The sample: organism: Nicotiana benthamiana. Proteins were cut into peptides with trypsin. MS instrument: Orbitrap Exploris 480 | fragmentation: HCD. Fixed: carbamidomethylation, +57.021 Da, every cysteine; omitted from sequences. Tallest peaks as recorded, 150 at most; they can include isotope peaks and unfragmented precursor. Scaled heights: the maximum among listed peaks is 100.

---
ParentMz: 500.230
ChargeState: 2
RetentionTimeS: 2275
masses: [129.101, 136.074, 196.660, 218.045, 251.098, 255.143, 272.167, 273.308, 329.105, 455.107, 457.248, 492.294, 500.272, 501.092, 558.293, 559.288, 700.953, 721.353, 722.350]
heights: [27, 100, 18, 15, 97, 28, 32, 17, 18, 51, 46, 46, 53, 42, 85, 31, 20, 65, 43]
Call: DYYTGQPR, high, 99%
Elemental formula: C44H62N12O15
Bonds covered: 4 of 7
Observed mass: 998.445 Da
Residues whose order the peaks leave open: D1-Y2, G5-Q6, P7-R8
Ions assigned: 136.074 (imm Y), 251.098 (a2), 255.143 (y2-NH3), 272.167 (y2), 457.248 (y4), 558.293 (y5), 721.353 (y6)